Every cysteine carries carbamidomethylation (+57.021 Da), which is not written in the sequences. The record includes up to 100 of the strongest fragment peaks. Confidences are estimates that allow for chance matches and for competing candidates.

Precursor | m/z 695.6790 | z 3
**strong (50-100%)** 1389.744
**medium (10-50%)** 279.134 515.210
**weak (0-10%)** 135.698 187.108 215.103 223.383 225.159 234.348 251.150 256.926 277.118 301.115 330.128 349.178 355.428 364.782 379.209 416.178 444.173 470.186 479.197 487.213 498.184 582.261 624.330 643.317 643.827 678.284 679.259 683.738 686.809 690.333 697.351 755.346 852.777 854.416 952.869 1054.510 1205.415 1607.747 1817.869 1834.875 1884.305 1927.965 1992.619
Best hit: LHQVVETSHEDLPASQER[Label:13C(6)15N(4)]
Confidence in the match: medium, 75%
Observed mass: 2084.015 Da
Peak assignments:
697.351,y6
349.178,y6²⁺
1054.510,y9 +EDL
690.333,y12²⁺ +TSH
1607.747,y14 +VE
1834.875,y16 +QV
251.150,b2 +LH
379.209,b3 +Q
1817.869,y16-NH3

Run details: Species: Homo sapiens. The sample: strain: Jurkat T cells with heavy-labelled Raji B cells; material: PD-1-OST affinity-purified complexes from cell lysate; extract: Strep-Tactin affinity purification. Enzymatic digestion was performed using trypsin. Measurements were performed with Orbitrap Fusion Lumos as the instrument. These are deconvoluted peaks, so an ion of higher charge, the precursor included, can appear at its 1+ m/z.